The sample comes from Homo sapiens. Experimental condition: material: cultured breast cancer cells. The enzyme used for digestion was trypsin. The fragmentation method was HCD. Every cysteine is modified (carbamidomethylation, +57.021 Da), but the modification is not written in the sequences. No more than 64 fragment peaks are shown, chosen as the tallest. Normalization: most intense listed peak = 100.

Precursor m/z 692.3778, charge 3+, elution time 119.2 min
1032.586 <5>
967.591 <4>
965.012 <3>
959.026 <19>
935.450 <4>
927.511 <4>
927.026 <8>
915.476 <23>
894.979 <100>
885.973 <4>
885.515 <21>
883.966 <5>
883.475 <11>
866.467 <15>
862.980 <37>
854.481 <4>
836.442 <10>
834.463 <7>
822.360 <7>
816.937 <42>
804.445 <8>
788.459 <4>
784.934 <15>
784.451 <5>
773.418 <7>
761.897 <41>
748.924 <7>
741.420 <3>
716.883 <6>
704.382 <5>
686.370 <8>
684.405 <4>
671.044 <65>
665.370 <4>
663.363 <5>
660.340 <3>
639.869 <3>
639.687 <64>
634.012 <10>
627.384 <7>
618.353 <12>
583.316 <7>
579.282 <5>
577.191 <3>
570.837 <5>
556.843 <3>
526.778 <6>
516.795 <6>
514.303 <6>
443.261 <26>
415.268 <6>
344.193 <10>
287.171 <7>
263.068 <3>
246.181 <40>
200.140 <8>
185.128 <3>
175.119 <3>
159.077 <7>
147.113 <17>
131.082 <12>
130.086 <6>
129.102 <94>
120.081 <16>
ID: SAKGVSILRDLINEAM[Oxidation]DVK
Certainty: 0.99
Other candidates: none
Modifications: oxidation on M16
Elemental formula: C88H155N25O30S
Mass error: +1.1 ppm
Matched intensity: 78%
Bond coverage: 16 of 18
Taxon: Homo sapiens
Measured neutral mass: 2074.112 Da
Annotated peaks:
147.113: y1
246.181: y2
579.282: y5
822.360: y7
935.450: y8
660.340: y11++
716.883: y12++
773.418: y13++
816.937: y14++
866.467: y15++
894.979: y16++
959.026: y17++
639.687: y17+++
663.363: y18+++
159.077: b2
287.171: b3
344.193: b4
443.261: b5
514.303: b10++
570.837: b11++
627.384: b12++
684.405: b13++
748.924: b14++
784.451: b15++
915.476: b17++
965.012: b18++
129.102: y1-H2O
130.086: y1-NH3
741.420: y13-CH4SO++
784.934: y14-CH4SO++
862.980: y16-CH4SO++
885.973: y16-H2O++
927.026: y17-CH4SO++
131.082: a2
415.268: a5
671.044: precursor-CH4SO+++
686.370: precursor-H2O+++
200.140: int AK
263.068: int M[Oxidation]D